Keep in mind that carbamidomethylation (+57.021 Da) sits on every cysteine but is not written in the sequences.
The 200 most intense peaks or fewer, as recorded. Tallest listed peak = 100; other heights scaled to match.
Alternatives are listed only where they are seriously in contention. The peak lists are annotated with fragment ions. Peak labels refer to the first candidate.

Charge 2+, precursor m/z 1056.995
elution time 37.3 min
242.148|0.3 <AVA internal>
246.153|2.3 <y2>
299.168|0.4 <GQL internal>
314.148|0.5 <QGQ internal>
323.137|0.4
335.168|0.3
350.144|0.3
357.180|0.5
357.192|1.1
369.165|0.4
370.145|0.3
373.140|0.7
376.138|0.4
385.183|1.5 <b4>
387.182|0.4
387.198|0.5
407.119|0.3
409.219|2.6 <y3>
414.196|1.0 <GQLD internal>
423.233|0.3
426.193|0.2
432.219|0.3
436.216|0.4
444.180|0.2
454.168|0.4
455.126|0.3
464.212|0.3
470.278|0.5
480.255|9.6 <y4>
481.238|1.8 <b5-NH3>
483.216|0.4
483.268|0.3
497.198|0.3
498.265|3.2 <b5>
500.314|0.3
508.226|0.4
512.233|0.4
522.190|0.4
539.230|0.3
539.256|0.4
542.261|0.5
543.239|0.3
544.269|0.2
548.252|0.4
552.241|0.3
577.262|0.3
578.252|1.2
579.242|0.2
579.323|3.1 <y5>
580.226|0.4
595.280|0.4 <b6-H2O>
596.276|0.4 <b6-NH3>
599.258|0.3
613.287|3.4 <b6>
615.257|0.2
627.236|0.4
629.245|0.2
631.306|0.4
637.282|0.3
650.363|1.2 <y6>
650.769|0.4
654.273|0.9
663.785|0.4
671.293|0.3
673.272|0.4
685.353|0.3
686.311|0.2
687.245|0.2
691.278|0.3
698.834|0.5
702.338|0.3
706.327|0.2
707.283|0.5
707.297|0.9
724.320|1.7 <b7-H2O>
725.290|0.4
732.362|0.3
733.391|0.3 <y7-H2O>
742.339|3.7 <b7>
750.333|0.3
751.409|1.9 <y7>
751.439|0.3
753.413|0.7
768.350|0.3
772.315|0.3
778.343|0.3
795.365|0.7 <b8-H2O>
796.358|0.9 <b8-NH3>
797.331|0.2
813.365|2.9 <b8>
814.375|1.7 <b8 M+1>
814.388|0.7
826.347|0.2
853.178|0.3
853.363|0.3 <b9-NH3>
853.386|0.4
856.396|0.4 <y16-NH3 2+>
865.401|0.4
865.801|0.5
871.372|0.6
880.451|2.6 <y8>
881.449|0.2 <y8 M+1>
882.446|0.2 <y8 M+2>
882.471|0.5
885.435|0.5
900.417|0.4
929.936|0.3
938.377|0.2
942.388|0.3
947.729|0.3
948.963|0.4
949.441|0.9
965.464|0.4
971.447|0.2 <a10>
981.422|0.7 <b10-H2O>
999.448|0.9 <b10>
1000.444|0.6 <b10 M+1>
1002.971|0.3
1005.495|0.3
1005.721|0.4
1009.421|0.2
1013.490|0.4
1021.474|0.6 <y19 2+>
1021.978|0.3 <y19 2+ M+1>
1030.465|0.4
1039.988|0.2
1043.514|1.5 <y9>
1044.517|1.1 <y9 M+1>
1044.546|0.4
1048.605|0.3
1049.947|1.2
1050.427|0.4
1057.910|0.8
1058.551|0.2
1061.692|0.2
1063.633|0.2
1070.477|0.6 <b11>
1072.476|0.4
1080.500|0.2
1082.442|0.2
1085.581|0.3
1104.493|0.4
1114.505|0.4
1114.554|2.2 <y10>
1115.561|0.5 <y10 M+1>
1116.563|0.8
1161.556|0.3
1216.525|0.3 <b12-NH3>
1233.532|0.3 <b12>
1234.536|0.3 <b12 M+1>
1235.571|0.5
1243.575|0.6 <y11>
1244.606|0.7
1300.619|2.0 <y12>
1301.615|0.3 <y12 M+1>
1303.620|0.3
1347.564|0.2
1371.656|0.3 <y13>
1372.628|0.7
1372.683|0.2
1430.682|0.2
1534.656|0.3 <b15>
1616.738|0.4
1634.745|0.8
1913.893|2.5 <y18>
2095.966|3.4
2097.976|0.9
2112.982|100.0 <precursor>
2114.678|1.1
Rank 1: AQGQLDEAGEAYETAVAYAR (confident, 99%)
Elemental formula: C90H137N25O34 | Calculated mass: 2111.9760 Da | Cleavages seen: 17 of 19 | Protein: Tetratricopeptide repeat protein (CCNA_00415, A0A0H3C4J4) | Position in protein: 179-198 | Species: Caulobacter vibrioides | Stretches of unproven order: G3-Q4, A19-R20

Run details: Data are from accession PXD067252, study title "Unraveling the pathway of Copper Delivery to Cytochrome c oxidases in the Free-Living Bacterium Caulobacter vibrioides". Derived from Caulobacter vibrioides NA1000. The sample was digested using trypsin. Acquisition instrument: timsTOF Pro.